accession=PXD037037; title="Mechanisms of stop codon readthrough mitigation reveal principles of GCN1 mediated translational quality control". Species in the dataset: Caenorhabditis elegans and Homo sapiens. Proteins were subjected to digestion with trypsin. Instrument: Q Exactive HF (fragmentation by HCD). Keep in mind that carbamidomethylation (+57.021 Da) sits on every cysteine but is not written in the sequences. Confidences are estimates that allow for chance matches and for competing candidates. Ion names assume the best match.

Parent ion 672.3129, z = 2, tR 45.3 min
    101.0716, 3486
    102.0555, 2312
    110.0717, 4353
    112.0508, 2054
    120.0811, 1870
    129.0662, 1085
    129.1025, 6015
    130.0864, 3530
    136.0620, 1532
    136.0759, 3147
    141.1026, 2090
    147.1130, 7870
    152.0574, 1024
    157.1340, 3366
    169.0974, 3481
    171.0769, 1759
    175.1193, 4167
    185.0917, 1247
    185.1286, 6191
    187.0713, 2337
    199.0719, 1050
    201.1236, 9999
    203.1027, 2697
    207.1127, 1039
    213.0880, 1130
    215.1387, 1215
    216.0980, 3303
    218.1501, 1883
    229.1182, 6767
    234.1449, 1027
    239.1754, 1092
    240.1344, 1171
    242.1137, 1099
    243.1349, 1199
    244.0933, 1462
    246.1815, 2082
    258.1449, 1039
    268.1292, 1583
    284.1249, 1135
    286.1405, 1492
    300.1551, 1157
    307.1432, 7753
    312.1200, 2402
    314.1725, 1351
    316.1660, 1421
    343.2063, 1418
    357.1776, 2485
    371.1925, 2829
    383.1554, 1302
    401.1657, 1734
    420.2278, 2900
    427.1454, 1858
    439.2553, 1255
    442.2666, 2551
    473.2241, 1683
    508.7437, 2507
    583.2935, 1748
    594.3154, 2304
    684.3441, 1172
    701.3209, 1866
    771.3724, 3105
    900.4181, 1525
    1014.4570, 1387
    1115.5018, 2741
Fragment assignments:
| m/z | ion |
|---|---|
| 201.1236 | a2 |
| 147.1130 | y1 |
| 307.1432 | y2 |
| 229.1182 | b2 |
| 129.1025 | y1-H2O |
| 130.0864 | y1-NH3 |
| 136.0759 | Imm-Y |
| 771.3724 | y6 |
| 420.2278 | y3 |
| 1115.5018 | y9 |
| 102.0555 | Imm-E |
| 583.2935 | y4 |
| 900.4181 | y7 |
| 1014.4570 | y8 |
| 684.3441 | y5 |
Ranking:
1. VETNESTYICK	firm, 99%
Elemental formula: C56H90N14O22S | Backbone bonds with an ion: 9 of 10 | Source protein: Guanine nucleotide exchange factor MSS4 (mdt-9, Q0KHC0) | Residues: 29-39 | Neutral mass: 1342.611 Da | Order not shown by the fragments: V1-E2